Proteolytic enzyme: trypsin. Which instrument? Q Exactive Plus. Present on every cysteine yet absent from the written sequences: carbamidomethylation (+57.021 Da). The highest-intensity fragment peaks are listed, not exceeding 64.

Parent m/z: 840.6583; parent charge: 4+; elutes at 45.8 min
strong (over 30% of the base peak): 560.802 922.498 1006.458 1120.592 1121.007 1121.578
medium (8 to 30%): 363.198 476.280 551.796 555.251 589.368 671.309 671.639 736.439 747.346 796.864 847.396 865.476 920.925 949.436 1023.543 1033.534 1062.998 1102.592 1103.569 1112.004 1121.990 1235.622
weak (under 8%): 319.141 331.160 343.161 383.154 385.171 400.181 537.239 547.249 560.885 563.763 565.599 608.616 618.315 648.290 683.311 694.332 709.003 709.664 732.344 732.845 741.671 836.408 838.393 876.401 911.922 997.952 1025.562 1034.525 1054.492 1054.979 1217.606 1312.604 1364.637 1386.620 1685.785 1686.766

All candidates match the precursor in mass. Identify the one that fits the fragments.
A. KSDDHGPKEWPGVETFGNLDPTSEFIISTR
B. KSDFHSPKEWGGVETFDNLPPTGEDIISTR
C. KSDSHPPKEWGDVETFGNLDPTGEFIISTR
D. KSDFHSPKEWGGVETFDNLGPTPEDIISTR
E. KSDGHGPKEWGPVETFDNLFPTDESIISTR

Candidate C, KSDSHPPKEWGDVETFGNLDPTGEFIISTR. Totals of matched b and y ions: 7 for A, 5 for B, 24 for C, 5 for D and 4 for E.

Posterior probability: 99%
Assignments: {"y10": 1120.592, "y10²⁺": 560.802, "y8": 922.498, "b18²⁺": 1006.458, "y4": 476.280, "b5": 555.251, "y6": 736.439, "y3": 363.198, "y11": 1235.622, "y9": 1023.543, "y5": 589.368, "b17²⁺": 949.436, "b14²⁺": 796.864, "b16²⁺": 920.925, "b19²⁺": 1062.998, "b20-NH3²⁺": 1112.004, "b15²⁺": 847.396, "y10-H2O": 1102.592, "b18³⁺ iso1": 671.639, "y10-NH3": 1103.569, "y10-H2O²⁺": 551.796, "y7": 865.476, "b20³⁺": 747.346, "b18³⁺": 671.309, "y11²⁺": 618.315, "b18-NH3²⁺": 997.952, "internal PTGE": 385.171, "b19³⁺": 709.003, "b24²⁺": 1312.604, "precursor-NH3⁴⁺": 836.408, "b3": 331.160, "b19-NH3²⁺": 1054.492, "b16-H2O²⁺": 911.922, "b13²⁺ iso1": 732.845, "b15-H2O²⁺": 838.393, "b4-H2O": 400.181, "b5-H2O": 537.239, "y11-H2O": 1217.606, "b13²⁺": 732.344, "internal FGN": 319.141, "internal NLD": 343.161}